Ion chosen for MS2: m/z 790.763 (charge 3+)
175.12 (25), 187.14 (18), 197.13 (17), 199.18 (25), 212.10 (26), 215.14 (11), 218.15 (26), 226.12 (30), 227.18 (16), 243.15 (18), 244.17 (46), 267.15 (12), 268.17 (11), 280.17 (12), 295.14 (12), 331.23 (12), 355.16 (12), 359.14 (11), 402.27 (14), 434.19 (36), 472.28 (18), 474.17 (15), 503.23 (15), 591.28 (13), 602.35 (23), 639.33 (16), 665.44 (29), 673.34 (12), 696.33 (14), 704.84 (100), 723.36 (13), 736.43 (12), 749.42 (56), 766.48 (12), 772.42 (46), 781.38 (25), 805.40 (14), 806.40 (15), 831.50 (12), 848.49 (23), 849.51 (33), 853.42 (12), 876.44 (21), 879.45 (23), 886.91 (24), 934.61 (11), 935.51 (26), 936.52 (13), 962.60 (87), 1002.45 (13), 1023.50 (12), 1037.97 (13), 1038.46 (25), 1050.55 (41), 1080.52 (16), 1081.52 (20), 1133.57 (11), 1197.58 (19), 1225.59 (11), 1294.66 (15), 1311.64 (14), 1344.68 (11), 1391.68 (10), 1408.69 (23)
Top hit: ILNKPVPSLPNM[Oxidation]DSVFAEAIAK
Estimated confidence: 99%
Chemical formula: C107H176N26O32S
Monoisotopic mass: 2369.2665 Da
Matched intensity: 51%
Bonds covered: 14 of 21
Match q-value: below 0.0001
Protein: Peroxisomal bifunctional enzyme (Ehhadh, Q9DBM2)
Residues the ladder does not order: N3-V6, P7-S8, A17-E18, A21-K22
Fragment matches: 218.15: y2, 331.23: y3, 402.27: y4, 602.35: y6, 749.42: y7, 848.49: y8, 935.51: y9, 1050.55: y10, 1197.58: y11, 1311.64: y12, 1408.69: y13, 704.84: y13++, 853.42: y16++, 227.18: b2, 665.44: b6, 849.51: b8, 962.60: b9, 1344.68: y13-CH4SO, 696.33: y13-NH3++, 831.50: b8-H2O, 199.18: a2, 934.61: a9, 197.13: internal PV, 212.10: internal PN, 243.15: internal NK, 474.17: internal PNM[Oxidation]D

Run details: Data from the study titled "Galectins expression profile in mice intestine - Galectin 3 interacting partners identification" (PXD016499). The sample was prepared from Mus musculus. Experimental condition: strain: C57BL/6; material: jejunum enterocytes. Proteins were subjected to digestion with trypsin. Fragmentation technique: HCD.